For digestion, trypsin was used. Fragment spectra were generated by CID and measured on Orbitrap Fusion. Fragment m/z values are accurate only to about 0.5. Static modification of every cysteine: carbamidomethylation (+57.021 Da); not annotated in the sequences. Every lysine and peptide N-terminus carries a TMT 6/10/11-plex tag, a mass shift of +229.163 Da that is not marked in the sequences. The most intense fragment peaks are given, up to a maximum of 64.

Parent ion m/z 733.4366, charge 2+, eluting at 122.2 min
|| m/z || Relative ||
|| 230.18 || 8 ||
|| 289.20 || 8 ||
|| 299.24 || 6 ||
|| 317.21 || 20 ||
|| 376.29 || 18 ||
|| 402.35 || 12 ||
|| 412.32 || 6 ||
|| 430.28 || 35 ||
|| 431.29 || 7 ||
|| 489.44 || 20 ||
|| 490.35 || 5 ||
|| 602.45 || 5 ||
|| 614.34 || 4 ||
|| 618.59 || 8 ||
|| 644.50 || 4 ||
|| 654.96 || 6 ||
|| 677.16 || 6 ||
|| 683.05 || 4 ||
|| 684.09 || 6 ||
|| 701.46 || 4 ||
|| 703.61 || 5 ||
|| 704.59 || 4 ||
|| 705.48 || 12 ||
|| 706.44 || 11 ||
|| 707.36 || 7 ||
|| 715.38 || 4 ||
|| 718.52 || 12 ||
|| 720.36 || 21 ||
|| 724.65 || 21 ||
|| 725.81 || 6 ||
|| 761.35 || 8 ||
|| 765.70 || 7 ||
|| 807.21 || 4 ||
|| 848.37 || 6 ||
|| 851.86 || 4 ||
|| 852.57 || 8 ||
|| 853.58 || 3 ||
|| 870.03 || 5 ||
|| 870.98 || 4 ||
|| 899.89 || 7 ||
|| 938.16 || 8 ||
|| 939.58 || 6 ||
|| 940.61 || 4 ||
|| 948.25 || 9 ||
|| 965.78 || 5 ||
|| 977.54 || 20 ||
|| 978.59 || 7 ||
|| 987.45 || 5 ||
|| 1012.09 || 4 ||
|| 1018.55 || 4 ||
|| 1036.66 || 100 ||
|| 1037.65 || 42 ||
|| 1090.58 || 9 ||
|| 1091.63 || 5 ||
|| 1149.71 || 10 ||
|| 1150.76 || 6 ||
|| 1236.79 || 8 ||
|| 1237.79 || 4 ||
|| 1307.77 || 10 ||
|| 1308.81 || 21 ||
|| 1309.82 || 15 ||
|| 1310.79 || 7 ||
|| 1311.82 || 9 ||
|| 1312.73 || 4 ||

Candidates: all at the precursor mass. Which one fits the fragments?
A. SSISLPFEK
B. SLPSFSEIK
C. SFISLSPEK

B, sequence SLPSFSEIK. Counting the matched b and y ions gives 5 for A, 15 for B and 5 for C.

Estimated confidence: 99%
Fragment annotation: 1036.66 y7+; 1037.65 y7+ M+1; 430.28 b2+; 724.65 p-H2O++; 317.21 b1+; 489.44 y2+; 977.54 b7+; 376.29 y1+; 705.48 y4+; 402.35 a2+; 1149.71 y8+; 1090.58 b8+; 761.35 b5+; 852.57 y5+; 289.20 a1+; 431.29 b2+ M+1; 978.59 b7+ M+1; 412.32 b2-H2O+; 939.58 y6+; 848.37 b6+; 1150.76 y8+ M+1; 1091.63 b8+ M+1; 490.35 y2+ M+1; 1018.55 y7-H2O+; 614.34 b4+; 940.61 y6+ M+1; 853.58 y5+ M+1